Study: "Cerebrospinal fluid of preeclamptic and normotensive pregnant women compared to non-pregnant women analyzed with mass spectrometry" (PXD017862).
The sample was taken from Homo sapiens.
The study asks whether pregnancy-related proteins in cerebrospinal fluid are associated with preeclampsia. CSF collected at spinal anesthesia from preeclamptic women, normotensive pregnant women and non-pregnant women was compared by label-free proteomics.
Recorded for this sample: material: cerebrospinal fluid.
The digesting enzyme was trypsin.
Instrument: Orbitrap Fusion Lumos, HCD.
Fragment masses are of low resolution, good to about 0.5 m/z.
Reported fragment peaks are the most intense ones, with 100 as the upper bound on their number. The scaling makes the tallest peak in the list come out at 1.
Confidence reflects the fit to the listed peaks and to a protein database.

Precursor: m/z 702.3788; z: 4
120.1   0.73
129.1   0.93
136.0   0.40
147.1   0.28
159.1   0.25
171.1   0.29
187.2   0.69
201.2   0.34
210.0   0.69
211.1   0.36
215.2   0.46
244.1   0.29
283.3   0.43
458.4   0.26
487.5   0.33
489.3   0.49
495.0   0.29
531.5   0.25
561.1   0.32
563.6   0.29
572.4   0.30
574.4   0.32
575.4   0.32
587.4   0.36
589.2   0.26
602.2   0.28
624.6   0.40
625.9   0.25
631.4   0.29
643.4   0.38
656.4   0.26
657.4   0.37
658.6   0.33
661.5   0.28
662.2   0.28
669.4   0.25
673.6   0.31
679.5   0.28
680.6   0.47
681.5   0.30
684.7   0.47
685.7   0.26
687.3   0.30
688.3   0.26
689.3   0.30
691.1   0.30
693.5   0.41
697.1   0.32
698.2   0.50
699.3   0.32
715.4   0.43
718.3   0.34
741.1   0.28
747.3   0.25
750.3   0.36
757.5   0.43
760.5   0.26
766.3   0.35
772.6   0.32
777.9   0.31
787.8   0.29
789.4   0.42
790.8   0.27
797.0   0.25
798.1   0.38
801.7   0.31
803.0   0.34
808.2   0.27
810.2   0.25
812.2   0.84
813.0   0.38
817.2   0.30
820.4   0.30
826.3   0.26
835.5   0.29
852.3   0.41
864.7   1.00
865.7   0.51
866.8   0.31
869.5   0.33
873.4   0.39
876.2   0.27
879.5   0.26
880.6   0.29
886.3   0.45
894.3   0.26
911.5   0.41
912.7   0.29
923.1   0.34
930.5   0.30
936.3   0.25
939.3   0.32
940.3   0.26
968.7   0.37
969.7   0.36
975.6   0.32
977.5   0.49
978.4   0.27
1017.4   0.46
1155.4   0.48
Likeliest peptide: ITPGKPYILTVPGHLDEMQLDIQAR picked at isotope +1
Confidence: 75%
Next best: ITPGKPYILTVPGHLDEMQ[+0.9840]LDIQAR (confidence 10%)
A deamidated peptide is hard to tell from a heavier isotope of the unmodified one.
Neutral mass: 2805.486 Da (M+1 peak)
Peak assignments, taking the likeliest candidate: y4 at 487.5, y5 +D at 602.2, y6 +L at 715.4, y14^2 at 812.2, y17^2 +LTV at 968.7, y20^2 +PYI at 1155.4, y23^3 +PGK at 864.7, b2 +IT at 215.2, b7 at 757.5, b13^2 at 669.4, b16^2 +HLD at 852.3, a2 at 187.2, imm(Y) at 136.0